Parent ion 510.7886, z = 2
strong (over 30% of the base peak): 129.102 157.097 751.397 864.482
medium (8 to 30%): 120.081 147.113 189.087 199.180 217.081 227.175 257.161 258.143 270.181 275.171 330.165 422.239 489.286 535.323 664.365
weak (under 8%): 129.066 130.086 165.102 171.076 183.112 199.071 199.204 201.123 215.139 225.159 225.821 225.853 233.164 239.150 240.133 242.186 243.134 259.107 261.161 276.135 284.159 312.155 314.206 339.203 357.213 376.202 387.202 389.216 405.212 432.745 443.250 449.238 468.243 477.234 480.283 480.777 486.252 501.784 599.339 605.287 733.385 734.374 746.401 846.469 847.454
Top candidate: (carb)-LISELFQK
Certainty: very likely, 85%
Modified residues: carbamylation on the N-terminus
Formula: C47H77N11O14
Monoisotopic mass: 1019.5651 Da
Taxon: Homo sapiens
Observed mass: 1019.563 Da
Order taken from the database: none
Peak labels:
- 129.102: a1
- 751.397: y6
- 157.097: b1
- 864.482: y7
- 217.081: internal SE
- 330.165: internal ISE
- 270.181: b2
- 422.239: y3
- 258.143: y2-NH3
- 120.081: imm. F
- 535.323: y4
- 664.365: y5
- 147.113: y1
- 275.171: y2
- 257.161: y2-H2O
- 189.087: internal SE-CO
- 276.135: internal FQ
- 130.086: y1-NH3
- 312.155: internal ISE-H2O
- 734.374: y6-NH3
- 468.243: b4-H2O
- 233.164: internal LF-CO
- 242.186: a2
- 477.234: internal SELF
- 339.203: b3-H2O
- 357.213: b3
- 599.339: b5
- 733.385: y6-H2O
- 261.161: internal LF
- 486.252: b4
- 183.112: internal IS-H2O
- 201.123: internal IS
- 432.745: y7++
- 389.216: internal LFQ
- 243.134: internal EL
- 847.454: y7-NH3
- 501.784: p-H2O++
- 215.139: internal EL-CO
- 199.071: internal SE-H2O
- 443.250: internal ISEL
- 376.202: y6++
- 405.212: y3-NH3
- 746.401: b6
- 846.469: y7-H2O

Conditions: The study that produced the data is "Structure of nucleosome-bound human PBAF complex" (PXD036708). The biological source of the sample is Homo sapiens. Experimental condition: strain: Expi293F; material: purified recombinant PBAF complex bound to acetylated nucleosome; treatment: DSS cross-linking with ADP-BeF3. Proteins were proteolysed with trypsin. Acquired on Q Exactive with HCD.